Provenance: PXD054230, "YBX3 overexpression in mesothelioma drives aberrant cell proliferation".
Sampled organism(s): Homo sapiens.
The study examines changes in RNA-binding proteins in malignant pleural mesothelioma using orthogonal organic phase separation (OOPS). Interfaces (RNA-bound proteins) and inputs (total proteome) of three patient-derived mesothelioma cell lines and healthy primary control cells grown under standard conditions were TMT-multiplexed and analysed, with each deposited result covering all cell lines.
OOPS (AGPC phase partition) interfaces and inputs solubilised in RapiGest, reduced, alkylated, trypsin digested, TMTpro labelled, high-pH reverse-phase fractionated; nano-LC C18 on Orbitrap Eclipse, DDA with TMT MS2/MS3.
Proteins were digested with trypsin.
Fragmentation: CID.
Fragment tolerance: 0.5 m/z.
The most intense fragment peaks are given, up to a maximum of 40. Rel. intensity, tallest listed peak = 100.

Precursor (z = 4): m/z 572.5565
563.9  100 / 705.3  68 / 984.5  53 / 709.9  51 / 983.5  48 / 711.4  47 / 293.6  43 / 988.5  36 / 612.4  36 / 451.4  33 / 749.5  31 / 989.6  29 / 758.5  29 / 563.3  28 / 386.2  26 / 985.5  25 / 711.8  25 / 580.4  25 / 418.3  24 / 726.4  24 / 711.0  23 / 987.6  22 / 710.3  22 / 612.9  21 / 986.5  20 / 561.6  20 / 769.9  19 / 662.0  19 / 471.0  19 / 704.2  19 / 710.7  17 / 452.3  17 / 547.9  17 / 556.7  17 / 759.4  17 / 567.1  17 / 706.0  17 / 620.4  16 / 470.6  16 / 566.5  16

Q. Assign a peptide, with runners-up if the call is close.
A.
1. [TMTpro]-DVTEESVTEDDK[TMTpro]RR [99%]

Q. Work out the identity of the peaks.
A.
612.4 → y(7)++
620.4 → b(3)
662.0 → y(8)++
749.5 → b(4)
769.9 → y(10)++

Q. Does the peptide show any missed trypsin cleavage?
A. 2 missed: after K12 and R13.

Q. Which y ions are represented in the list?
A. y7, y8 and y10.

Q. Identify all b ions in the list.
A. b3 and b4.